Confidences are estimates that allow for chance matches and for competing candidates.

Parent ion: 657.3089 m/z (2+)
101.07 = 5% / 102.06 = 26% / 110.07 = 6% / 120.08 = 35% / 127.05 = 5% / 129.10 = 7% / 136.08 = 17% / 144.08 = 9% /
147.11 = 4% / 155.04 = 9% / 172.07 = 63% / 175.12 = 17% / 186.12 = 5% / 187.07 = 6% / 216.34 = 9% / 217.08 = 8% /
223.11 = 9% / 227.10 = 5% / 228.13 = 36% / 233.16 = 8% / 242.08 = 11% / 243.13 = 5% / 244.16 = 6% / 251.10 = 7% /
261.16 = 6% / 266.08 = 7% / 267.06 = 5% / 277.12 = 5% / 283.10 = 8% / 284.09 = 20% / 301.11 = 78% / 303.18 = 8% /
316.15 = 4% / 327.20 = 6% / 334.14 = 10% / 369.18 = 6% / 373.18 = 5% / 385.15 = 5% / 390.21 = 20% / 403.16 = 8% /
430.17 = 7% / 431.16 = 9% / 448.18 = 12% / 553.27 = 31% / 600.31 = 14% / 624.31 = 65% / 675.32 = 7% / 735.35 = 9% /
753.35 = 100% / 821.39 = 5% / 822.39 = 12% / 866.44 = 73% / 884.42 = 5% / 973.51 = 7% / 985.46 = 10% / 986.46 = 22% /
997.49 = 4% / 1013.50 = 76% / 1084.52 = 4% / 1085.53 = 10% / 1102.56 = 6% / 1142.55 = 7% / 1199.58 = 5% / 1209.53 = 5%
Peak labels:
m/z 175.12: y1
m/z 303.18: y3
m/z 390.21: y4
m/z 553.27: y5
m/z 624.31: y6
m/z 753.35: y7
m/z 866.44: y8
m/z 1013.50: y9
m/z 1142.55: y10
m/z 1199.58: y11
m/z 172.07: b2
m/z 301.11: b3
m/z 448.18: b4
m/z 373.18: y4-NH3
m/z 735.35: y7-H2O
m/z 155.04: b2-NH3
m/z 283.10: b3-H2O
m/z 284.09: b3-NH3
m/z 430.17: b4-H2O
m/z 431.16: b4-NH3
m/z 144.08: a2
m/z 187.07: int. GE
m/z 223.11: int. YS-CO
m/z 233.16: int. FL-CO
m/z 243.13: int. LE
m/z 251.10: int. YS
m/z 261.16: int. FL
m/z 277.12: int. EF
m/z 334.14: int. GEF
m/z 102.06: immonium E
m/z 120.08: immonium F
m/z 136.08: immonium Y
Top candidate: NGEFLEAYSGAR
ID confidence: high, 99%
Modified residues: none
Calculated monoisotopic mass: 1312.6048 Da
Mass error: -1.2 ppm
Share of listed intensity explained: 75%
Bond coverage: 10 of 11
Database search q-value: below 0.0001
Protein: Protein disulfide isomerase PDI5/thiol disulfide oxidoreductase/ DsbA family protein (QR46_2624, A0A132NTH6)
Protein's organism: Giardia duodenalis
Residues the ladder does not order: G10-A11

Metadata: Sample species: Giardia duodenalis assemblage B. Sample details: strain: WBC6; material: trophozoites; genotype: wild type (untransfected); medium: modified TYI-S-33. Digestion was done with trypsin. Spectra were acquired by HCD fragmentation; the instrument was Q Exactive HF.